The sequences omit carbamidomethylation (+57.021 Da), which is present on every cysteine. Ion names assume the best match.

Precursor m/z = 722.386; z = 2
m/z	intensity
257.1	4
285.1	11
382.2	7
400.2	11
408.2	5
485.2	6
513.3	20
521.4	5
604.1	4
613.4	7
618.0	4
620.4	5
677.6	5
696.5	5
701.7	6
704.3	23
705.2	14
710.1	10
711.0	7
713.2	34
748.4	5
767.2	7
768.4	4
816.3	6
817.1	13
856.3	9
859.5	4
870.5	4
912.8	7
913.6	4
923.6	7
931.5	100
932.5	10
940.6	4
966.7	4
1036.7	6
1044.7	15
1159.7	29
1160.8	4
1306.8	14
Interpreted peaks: 408.2 y3 +CTK, 521.4 y4 +I, 620.4 y5 +V, 931.5 y8 +PTL, 1044.7 y9 +I, 1159.7 y10 +D, 1306.8 y11 +F, 285.1 b2 +HF, 400.2 b3 +D, 513.3 b4 +I, 923.6 b8, 1036.7 b9 +I, 382.2 b3-18, 257.1 a2, 485.2 a4, 713.2 p-18^2+, 932.5 y8 iso1, 1160.8 y10 iso1
Proposed sequence: HFDIPTLVICTK - secure, 99%
Theoretical neutral mass: 1442.7592 Da
Share of listed intensity explained: 65%
Bond coverage: 7 of 11
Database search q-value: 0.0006
Taxon: Staphylococcus aureus
Neutral mass: 1442.757 Da
Order not fixed by the main ion series: P5-L7, C10-K12

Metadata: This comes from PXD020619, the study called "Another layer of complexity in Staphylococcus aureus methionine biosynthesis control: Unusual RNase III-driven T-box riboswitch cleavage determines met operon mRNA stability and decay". The biological material was derived from Staphylococcus aureus subsp. aureus str. Newman. Recorded for this sample: strain: Newman; material: cells; medium: chemically defined medium without methionine; treatment: methionine addition after methionine deprivation; dose: 10 mM methionine. The protease used was trypsin. Expect fragment mass errors of up to 0.5 m/z.